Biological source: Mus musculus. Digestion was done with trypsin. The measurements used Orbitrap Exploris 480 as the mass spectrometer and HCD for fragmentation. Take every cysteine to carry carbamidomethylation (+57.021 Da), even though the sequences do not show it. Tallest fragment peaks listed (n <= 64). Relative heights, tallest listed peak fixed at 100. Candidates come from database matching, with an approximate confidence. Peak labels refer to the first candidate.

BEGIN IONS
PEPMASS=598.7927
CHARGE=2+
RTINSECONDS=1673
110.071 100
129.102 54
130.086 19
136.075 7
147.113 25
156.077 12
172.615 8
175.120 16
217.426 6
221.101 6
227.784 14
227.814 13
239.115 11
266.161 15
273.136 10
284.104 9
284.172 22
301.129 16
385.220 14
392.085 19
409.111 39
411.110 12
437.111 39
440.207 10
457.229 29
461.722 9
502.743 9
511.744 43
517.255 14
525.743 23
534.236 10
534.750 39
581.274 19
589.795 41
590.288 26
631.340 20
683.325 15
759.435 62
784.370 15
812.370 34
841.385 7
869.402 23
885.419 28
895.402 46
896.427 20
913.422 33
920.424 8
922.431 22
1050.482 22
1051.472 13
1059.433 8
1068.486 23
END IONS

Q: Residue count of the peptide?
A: Number of residues: 9.

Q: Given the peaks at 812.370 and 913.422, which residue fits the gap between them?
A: It works out to 101.052, which fits threonine (T) (residue mass 101.048).

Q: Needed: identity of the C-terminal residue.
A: Lysine, symbol K.

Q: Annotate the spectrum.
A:
147.113  y1
284.172  y2
385.220  y3
517.255  y8++
301.129  b2
457.229  b3
683.325  b5
812.370  b6
913.422  b7
1050.482  b8
525.743  b8++
129.102  y1-H2O
130.086  y1-NH3
266.161  y2-H2O
440.207  b3-NH3
895.402  b7-H2O
273.136  a2
784.370  a6
885.419  a7
589.795  precursor-H2O++
590.288  precursor-NH3++
221.101  TH-H2O internal
239.115  TH internal
110.071  immonium H
136.075  immonium Y

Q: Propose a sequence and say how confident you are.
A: YHRPEETHK
Match confidence: 0.99
Could also be: none

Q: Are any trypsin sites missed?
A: None.

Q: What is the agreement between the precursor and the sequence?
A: The calculated m/z is 598.7940, so the error is -2.1 ppm.

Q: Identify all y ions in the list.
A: y1, y2, y3 and y8.